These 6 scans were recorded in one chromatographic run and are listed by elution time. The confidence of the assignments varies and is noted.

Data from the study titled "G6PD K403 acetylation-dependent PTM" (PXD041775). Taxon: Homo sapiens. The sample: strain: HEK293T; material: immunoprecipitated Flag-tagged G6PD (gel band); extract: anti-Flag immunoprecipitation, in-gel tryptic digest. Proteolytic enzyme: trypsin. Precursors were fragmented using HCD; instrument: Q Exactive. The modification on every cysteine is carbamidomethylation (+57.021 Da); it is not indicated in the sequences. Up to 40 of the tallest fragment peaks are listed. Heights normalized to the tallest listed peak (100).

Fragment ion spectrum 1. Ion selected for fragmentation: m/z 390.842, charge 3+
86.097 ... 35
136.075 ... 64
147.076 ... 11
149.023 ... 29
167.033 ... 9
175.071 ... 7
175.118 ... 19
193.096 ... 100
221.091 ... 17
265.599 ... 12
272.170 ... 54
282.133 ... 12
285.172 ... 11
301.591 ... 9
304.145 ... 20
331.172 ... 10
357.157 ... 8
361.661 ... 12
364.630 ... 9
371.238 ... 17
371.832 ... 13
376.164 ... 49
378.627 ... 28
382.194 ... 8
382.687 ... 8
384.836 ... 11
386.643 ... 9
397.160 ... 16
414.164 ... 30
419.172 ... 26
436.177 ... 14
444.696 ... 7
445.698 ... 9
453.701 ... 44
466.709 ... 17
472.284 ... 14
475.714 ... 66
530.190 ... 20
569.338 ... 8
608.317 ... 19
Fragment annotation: 175.118 -> y(1); 272.170 -> y(2); 371.238 -> y(3); 472.284 -> y(4); 569.338 -> y(5); 285.172 -> y(5)^2; 361.661 -> y(6)^2; 419.172 -> y(7)^2; 475.714 -> y(8)^2; 371.832 -> y(9)^3; 221.091 -> b(2); 466.709 -> y(8)-18^2; 193.096 -> a(2); 384.836 -> precursor-18^3; 86.097 -> imm. L/I; 136.075 -> imm. Y
Best candidate: GYLDDPTVPR with a calcium ion in place of two protons (+37.947 Da); the site is not settled
Match confidence: 90%
Observed mass: 1169.504 Da

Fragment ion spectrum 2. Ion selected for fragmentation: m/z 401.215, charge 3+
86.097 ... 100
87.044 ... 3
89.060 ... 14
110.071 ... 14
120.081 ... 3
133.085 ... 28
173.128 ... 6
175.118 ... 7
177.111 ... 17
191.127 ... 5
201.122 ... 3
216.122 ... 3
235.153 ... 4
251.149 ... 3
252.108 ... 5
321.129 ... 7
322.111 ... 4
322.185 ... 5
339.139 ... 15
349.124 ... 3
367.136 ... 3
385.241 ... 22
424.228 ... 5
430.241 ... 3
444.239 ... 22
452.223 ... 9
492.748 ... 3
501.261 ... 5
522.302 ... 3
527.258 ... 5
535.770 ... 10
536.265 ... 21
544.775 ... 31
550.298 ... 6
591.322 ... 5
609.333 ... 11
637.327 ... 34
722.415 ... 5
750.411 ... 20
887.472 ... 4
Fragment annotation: 175.118 -> y(1); 322.185 -> y(2); 550.298 -> y(4); 637.327 -> y(5); 750.411 -> y(6); 887.472 -> y(7); 444.239 -> y(7)^2; 501.261 -> y(8)^2; 544.775 -> y(9)^2; 201.122 -> b(2); 452.223 -> b(4); 492.748 -> y(8)-17^2; 535.770 -> y(9)-18^2; 536.265 -> y(9)-17^2; 173.128 -> a(2); 424.228 -> a(4); 251.149 -> int HI; 252.108 -> int NH; 321.129 -> int SNH-18; 339.139 -> int SNH; 86.097 -> imm. L/I; 110.071 -> imm. H; 120.081 -> imm. F
Best candidate: LSNHISS(+27.99)LFR
Match confidence: 50%
Runners-up: LSNHIS(+27.99)SLFR, probability 30%; something else, probability 20%
Observed mass: 1200.623 Da

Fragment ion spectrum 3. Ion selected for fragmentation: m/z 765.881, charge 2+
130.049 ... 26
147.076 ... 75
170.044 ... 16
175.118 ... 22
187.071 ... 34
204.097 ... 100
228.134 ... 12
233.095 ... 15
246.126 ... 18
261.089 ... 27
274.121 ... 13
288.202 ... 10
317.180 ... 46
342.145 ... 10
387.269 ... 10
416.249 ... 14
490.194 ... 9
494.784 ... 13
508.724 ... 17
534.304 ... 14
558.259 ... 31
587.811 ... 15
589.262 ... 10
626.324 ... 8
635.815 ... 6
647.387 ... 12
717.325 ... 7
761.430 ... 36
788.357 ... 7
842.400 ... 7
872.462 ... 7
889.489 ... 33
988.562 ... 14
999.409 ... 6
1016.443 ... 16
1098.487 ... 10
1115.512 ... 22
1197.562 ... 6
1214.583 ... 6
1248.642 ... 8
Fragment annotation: 147.076 -> y(1); 204.097 -> y(2); 317.180 -> y(3); 416.249 -> y(4); 274.121 -> b(2); 490.194 -> b(4); 589.262 -> b(5); 717.325 -> b(6); 788.357 -> b(7); 1016.443 -> b(9); 1115.512 -> b(10); 1214.583 -> b(11); 130.049 -> y(1)-17; 187.071 -> y(2)-17; 999.409 -> b(9)-17; 1098.487 -> b(10)-17; 1197.562 -> b(11)-17; 246.126 -> a(2); 228.134 -> int VQ
Best candidate: CISEVQANNVVLGQ
Match confidence: 99%
Theoretical neutral mass: 1529.7508 Da
Observed mass: 1529.747 Da

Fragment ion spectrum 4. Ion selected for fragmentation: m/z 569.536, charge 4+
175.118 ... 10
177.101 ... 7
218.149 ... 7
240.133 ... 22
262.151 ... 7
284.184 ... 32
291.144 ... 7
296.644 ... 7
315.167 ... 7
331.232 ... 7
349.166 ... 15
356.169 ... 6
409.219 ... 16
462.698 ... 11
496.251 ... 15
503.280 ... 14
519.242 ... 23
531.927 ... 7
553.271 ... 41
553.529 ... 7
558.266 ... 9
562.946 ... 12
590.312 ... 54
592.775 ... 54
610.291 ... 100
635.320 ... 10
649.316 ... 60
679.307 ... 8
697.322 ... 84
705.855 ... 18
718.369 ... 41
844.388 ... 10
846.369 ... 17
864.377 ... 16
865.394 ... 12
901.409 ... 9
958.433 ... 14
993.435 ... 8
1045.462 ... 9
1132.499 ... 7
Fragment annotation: 218.149 -> y(2); 331.232 -> y(3); 503.280 -> y(5); 590.312 -> y(6); 718.369 -> y(8); 356.169 -> b(3); 462.698 -> b(8)^2; 519.242 -> b(9)^2; 592.775 -> b(10)^2; 649.316 -> b(11)^2; 705.855 -> b(12)^2; 553.529 -> precursor-64^4
Best candidate: AFHQSDTHIFIIM(+15.99)GASGDLAK
Match confidence: 99%
Theoretical neutral mass: 2274.1103 Da
Observed mass: 2274.115 Da

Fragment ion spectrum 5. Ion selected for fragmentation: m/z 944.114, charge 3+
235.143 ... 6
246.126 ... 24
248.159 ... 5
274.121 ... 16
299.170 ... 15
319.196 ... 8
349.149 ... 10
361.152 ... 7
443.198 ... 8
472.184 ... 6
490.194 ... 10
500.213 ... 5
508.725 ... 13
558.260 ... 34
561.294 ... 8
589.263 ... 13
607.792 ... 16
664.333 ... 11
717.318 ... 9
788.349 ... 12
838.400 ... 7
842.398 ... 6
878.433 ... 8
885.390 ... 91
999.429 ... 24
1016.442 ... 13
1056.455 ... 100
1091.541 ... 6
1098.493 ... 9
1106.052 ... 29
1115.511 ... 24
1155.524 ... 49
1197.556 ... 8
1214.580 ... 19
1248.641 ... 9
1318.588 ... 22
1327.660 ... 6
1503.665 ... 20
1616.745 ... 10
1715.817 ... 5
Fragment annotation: 248.159 -> y(2); 319.196 -> y(3); 885.390 -> y(9); 443.198 -> y(9)^2; 999.429 -> y(10); 1056.455 -> y(11); 1155.524 -> y(12); 1318.588 -> y(13); 1503.665 -> y(15); 1616.745 -> y(16); 1715.817 -> y(17); 274.121 -> b(2); 361.152 -> b(3); 490.194 -> b(4); 589.263 -> b(5); 717.318 -> b(6); 788.349 -> b(7); 1016.442 -> b(9); 1115.511 -> b(10); 1214.580 -> b(11); 1327.660 -> b(12); 472.184 -> b(4)-18; 1197.556 -> b(11)-17; 246.126 -> a(2); 299.170 -> int VQA; 349.149 -> int GQY
Best candidate: CISEVQANNVVLGQYVGNPD(-18.01)GEGEATK
Match confidence: 45%
Runners-up: CISEVQANNVVLGQYVGNPDGE(-18.01)GEATK, probability 20%; CISEVQANNVVLGQYVGNPDGEGE(-18.01)ATK, probability 20%; something else, probability 15%
Observed mass: 2829.320 Da

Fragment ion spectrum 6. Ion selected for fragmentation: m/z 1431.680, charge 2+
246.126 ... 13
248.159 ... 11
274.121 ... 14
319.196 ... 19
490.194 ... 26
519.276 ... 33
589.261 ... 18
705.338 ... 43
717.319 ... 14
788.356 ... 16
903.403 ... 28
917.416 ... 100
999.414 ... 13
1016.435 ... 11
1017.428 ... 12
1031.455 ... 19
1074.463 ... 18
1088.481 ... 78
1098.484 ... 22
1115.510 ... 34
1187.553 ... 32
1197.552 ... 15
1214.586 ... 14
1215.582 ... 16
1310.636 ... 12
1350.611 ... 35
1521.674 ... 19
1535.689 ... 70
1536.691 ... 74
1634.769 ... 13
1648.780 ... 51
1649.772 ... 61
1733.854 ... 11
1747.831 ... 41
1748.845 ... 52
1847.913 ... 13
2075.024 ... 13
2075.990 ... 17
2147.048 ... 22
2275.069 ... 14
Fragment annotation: 248.159 -> y(2); 319.196 -> y(3); 519.276 -> y(5); 705.338 -> y(7); 917.416 -> y(9); 1031.455 -> y(10); 1088.481 -> y(11); 1187.553 -> y(12); 1350.611 -> y(13); 1535.689 -> y(15); 1648.780 -> y(16); 1747.831 -> y(17); 274.121 -> b(2); 490.194 -> b(4); 589.261 -> b(5); 717.319 -> b(6); 788.356 -> b(7); 1016.435 -> b(9); 1115.510 -> b(10); 1214.586 -> b(11); 999.414 -> b(9)-17; 1098.484 -> b(10)-17; 1197.552 -> b(11)-17; 1310.636 -> b(12)-17; 246.126 -> a(2); 1215.582 -> b(11) isotope; 1536.691 -> y(15) isotope; 1649.772 -> y(16) isotope; 1748.845 -> y(17) isotope
Best candidate: CISEVQANNVVLGQYVGNPDGEGE(+14.02)ATK
Match confidence: 85%
Runners-up: something else, probability 15%
Theoretical neutral mass: 2861.3502 Da
Observed mass: 2861.345 Da